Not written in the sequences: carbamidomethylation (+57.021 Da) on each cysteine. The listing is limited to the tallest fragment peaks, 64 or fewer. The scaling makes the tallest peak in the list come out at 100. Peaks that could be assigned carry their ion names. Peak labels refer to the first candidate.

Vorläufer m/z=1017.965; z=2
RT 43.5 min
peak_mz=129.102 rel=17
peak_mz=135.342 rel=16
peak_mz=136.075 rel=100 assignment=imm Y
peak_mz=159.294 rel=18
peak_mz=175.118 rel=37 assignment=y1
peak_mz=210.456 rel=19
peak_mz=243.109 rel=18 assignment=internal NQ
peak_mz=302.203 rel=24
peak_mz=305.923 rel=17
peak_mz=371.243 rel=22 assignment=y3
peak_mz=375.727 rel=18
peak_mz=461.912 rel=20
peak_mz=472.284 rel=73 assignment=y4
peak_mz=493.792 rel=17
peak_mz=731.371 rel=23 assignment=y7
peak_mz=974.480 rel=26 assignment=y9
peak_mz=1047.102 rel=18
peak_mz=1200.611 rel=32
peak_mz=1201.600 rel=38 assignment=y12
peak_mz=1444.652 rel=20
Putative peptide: YNQNADQGGIGWSGN[Deamidated]TPVR
Match probability: 0.90
Other contenders: none
Calculated mass: 2033.9191 Da; Intensity explained: 59%; Bond coverage: 6 of 18; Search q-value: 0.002; Taxon: Phaeodactylum tricornutum; Measured neutral mass: 2033.915 Da; Residues the ladder does not order: Y1-Q7, G8-I10, G11-W12, S13-N15, P17-V18

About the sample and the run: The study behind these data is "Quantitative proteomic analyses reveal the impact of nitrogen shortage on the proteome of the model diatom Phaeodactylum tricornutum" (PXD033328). This one is from Phaeodactylum tricornutum. Conditions of this sample: strain: Pt1 CCMP2561; material: cells; time: 7 days. Digest: trypsin. Acquisition: HCD on Q Exactive HF.